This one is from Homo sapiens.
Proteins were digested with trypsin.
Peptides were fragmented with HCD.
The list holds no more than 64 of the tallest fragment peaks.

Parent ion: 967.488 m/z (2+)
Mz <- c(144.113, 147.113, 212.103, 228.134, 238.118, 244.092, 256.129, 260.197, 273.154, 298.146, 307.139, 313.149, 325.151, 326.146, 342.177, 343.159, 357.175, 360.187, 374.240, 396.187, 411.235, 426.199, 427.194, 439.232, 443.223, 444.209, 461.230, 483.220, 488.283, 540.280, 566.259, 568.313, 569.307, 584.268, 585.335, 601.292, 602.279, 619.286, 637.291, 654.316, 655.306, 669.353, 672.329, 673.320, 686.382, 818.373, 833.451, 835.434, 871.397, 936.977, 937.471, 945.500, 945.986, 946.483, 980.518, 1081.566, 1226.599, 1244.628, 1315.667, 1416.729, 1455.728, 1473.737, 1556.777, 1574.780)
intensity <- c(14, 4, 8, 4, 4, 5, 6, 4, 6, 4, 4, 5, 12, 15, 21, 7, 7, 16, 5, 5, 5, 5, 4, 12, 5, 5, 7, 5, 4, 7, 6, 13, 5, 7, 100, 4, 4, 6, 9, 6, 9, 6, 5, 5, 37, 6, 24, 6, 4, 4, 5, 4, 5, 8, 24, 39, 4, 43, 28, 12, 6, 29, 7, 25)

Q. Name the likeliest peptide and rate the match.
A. (+43.01)-STKTGTAYTFFTPNNIK - 0.98

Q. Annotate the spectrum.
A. 147.11 [y1]; 212.10 [internal PN]; 228.13 [internal NI]; 260.20 [y2]; 313.15 [internal TPN]; 326.15 [internal PNN]; 342.18 [b3-H2O]; 343.16 [b3-NH3]; 360.19 [b3]; 374.24 [y3]; 427.19 [internal TPNN]; 439.23 [internal PNNI]; 443.22 [b4-H2O]; 444.21 [b4-NH3]; 461.23 [b4]; 483.22 [internal AYTF]; 488.28 [y4]; 568.31 [y5-NH3]; 585.34 [y5]; 601.29 [b6-H2O]; 602.28 [b6-NH3]; 669.35 [y6-NH3]; 672.33 [b7-H2O]; 673.32 [b7-NH3]; 686.38 [y6]; 833.45 [y7]; 980.52 [y8]; 1081.57 [y9]; 1244.63 [y10]; 1315.67 [y11]; 1455.73 [y13-H2O]; 1473.74 [y13]; 1556.78 [y14-H2O]; 1574.78 [y14]

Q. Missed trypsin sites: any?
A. The sequence shows 1: after K3.

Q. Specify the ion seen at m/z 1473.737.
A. m/z: 1473.737 | Ion: y13 | Description: the last 13 residues (GTAYTFFTPNNIK), charge 1+